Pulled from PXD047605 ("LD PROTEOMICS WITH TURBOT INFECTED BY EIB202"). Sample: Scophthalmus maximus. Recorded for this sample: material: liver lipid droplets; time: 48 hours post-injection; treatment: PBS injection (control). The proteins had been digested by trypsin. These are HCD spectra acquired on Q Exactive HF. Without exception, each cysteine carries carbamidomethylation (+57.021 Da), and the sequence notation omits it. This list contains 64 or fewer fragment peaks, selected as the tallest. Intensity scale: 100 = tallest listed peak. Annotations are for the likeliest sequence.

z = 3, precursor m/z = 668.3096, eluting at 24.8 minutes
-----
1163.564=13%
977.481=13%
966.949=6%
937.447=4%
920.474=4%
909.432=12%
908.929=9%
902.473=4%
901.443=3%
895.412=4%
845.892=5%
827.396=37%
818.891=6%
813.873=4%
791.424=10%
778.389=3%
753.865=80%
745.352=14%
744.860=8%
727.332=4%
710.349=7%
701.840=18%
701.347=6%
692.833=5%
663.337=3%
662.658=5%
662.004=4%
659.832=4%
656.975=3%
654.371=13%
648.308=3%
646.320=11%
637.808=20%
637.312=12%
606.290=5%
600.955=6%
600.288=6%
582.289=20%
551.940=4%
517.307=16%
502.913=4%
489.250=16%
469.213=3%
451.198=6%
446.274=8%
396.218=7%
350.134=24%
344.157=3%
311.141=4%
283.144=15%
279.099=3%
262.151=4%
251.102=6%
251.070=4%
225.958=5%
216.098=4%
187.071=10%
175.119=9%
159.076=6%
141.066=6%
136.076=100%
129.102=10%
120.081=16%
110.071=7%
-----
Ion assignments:
immonium Y	136.076
y13++	753.865
y14++	827.396
b3	350.134
y11-NH3++	637.808
y10++	582.289
y12-NH3++	701.840
y9++	489.250
y5	517.307
immonium F	120.081
YF-CO internal	283.144
y13-NH3++	745.352
y10	1163.564
y6	654.371
y11-H2O++	637.312
y15++ M+1	909.432
y11++	646.320
b2	187.071
y7	791.424
y15++	908.929
y1	175.119
y13-H2O++	744.860
y4	446.274
y12++	710.349
immonium H	110.071
y7++	396.218
DY-CO internal	251.102
y14-NH3++	818.891
a2	159.076
y12-H2O++	701.347
y15+++	606.290
y2	262.151
SQ internal	216.098
YF internal	311.141
y8	920.474
SQQ internal	344.157
DY internal	279.099
Hits:
  ADYFSQQWGEHHAALSR [0.99]
Modifications: none; Calculated monoisotopic mass: 2001.9082 Da; Precursor error: -0.6 ppm; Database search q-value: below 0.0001; From protein: COMM domain containing 7 (COMMD7, A0A2U9C0W9); Protein positions: 105-121; Residues whose order the peaks leave open: A1-D2, A14-L15